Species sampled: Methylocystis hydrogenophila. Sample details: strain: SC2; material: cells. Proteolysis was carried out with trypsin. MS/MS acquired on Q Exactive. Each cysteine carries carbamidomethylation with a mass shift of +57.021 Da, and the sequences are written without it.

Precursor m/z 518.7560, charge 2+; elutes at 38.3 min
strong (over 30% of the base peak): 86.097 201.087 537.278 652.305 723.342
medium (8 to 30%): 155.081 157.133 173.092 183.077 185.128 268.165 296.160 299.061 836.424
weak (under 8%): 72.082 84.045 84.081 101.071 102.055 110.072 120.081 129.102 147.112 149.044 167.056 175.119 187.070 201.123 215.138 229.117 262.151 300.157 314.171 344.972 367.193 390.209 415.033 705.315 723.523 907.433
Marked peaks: y1 (175.119); y2 (262.151); y3 (390.209); y4 (537.278); y5 (652.305); y6 (723.342); y7 (836.424); b2 (201.087); b3 (314.171); b2-18 (183.077); b3-18 (296.160); b4-18 (367.193); a1 (102.055); a2 (173.092); AI-28 internal (157.133); AI internal (185.128); AD internal (187.070); IAD internal (300.157); imm. E-18 (84.045); imm. L/I (86.097); imm. Q (101.071); imm. F (120.081)
Proposed sequence: EAIADFQSR
Probability correct: 0.99
Elemental formula: C44H69N13O16
Mass error: -1.0 ppm
Backbone bonds with an ion: 7 of 8
Residues whose order the peaks leave open: E1-A2